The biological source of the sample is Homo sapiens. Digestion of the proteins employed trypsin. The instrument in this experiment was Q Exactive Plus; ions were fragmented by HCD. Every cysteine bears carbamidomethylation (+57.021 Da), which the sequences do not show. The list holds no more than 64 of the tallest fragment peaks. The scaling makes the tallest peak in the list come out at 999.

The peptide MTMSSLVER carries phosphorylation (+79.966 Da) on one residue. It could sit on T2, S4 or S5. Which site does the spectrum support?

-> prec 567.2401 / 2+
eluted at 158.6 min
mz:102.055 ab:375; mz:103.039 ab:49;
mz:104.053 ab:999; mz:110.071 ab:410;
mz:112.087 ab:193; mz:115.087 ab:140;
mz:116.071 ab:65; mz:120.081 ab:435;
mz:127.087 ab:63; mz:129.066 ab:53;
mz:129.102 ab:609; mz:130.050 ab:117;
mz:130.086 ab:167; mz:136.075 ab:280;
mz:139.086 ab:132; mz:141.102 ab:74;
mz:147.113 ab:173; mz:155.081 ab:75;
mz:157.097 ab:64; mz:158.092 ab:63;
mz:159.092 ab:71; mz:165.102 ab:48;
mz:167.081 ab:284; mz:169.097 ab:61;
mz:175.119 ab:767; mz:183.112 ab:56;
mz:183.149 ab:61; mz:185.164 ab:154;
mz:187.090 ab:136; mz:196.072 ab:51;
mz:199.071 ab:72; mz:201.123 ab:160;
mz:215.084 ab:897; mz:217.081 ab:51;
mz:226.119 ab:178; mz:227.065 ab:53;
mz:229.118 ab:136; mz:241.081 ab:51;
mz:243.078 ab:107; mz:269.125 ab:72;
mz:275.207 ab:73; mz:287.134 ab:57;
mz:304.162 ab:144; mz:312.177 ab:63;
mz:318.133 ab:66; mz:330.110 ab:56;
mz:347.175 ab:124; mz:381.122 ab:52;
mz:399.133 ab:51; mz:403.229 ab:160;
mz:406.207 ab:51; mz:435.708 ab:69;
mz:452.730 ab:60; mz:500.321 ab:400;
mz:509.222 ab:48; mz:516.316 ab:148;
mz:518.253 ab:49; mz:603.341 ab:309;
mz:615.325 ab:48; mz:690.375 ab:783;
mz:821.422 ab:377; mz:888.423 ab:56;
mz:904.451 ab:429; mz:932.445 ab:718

Agreement with y6 at 690.375 and y7 at 821.422 is found for T2 but not for S4. T2 fits y5 at 603.341, y6 at 690.375 and y7 at 821.422; the alternative, S5, fails to. The modification sits at T2, so the peptide is MT(+79.97)MSSLVER.

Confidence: high
Peaks accounted for:
| m/z | ion |
|---|---|
| 104.053 | imm(M) |
| 215.084 | b2-H3PO4 |
| 690.375 | y6 |
| 175.119 | y1 |
| 904.451 | y8-H3PO4 |
| 821.422 | y7 |
| 102.055 | imm(E) |
| 603.341 | y5 |
| 112.087 | imm(R-NH3) |
| 403.229 | y3 |
| 201.123 | internal SL |
| 516.316 | y4 |
| 304.162 | y2 |
| 229.118 | internal VE |
| 158.092 | y1-NH3 |
| 452.730 | y8-H3PO4 2+ |
| 287.134 | y2-NH3 |
| 183.112 | internal SL-H2O |
| 518.253 | prec-H3PO4 2+ |